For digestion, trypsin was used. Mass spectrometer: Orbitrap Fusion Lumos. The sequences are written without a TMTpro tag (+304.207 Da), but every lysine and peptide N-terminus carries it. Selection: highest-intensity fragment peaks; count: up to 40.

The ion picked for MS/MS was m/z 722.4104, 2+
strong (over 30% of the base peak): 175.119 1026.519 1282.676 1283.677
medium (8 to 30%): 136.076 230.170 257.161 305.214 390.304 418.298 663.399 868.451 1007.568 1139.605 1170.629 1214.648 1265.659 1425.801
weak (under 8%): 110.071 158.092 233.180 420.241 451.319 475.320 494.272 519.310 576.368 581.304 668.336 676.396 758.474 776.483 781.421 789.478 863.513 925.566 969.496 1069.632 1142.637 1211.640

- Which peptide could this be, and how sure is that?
  1. LGTSLSSGYVR (confident, 99%)

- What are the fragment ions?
  immonium Y = 136.08 | y1-NH3 = 158.09 | y1 = 175.12 | y2-NH3 = 257.16 | intact tag = 305.21 | a1 = 390.30 | b1 = 418.30 | b2 = 475.32 | y4 = 494.27 | b3 = 576.37 | y5 = 581.30 | b4 = 663.40 | y6 = 668.34 | b5-H2O = 758.47 | b5 = 776.48 | y7 = 781.42 | b6 = 863.51 | y8 = 868.45 | y9 = 969.50 | b8 = 1007.57 | y10 = 1026.52 | a9 = 1142.64 | b9 = 1170.63

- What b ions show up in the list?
  b1, b2, b3, b4, b5, b6, b8 and b9.

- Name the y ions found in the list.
  y1, y4, y5, y6, y7, y8, y9 and y10.

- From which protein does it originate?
  Phosphatidylinositol-glycan-specific phospholipase D (Gpld1, O70362), residues 643 to 653.

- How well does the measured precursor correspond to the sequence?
  m/z (calc) = 722.4100; error = +0.6 ppm.